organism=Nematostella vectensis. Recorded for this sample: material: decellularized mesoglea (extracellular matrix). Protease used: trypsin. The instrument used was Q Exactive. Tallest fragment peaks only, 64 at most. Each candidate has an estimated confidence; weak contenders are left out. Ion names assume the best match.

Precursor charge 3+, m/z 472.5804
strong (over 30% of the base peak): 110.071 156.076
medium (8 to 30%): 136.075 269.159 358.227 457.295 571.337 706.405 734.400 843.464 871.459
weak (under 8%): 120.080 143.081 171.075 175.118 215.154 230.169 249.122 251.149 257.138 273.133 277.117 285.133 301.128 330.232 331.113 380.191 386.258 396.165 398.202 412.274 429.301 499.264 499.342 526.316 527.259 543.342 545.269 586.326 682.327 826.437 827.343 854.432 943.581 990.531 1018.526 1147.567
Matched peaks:
y1	156.076
y2	269.159
y3	398.202
y4	545.269
y5	682.327
b1	358.227
b2	457.295
b3	571.337
b4	734.400
b5	871.459
b6	1018.526
b7	1147.567
y2-H2O	251.149
y3-H2O	380.191
y4-H2O	527.259
b5-NH3	854.432
a1	330.232
a2	429.301
a3	543.342
a4	706.405
a5	843.464
a6	990.531
internal FE-CO	249.122
internal HF-CO	257.138
internal YH-CO	273.133
internal FE	277.117
internal HF	285.133
internal YH	301.128
H immonium	110.071
F immonium	120.080
Y immonium	136.075
tag ion	230.169
Rank 1: [TMT6plex]-QVNYHFEIH, very strong, 99%
Modified residues: a TMT 6/10/11-plex tag on the N-terminus
Elemental formula: C63[13C]4H95N16[15N]O17
Calculated mass: 1414.7196 Da
Protein's organism: Nematostella vectensis
Residues the ladder does not order: none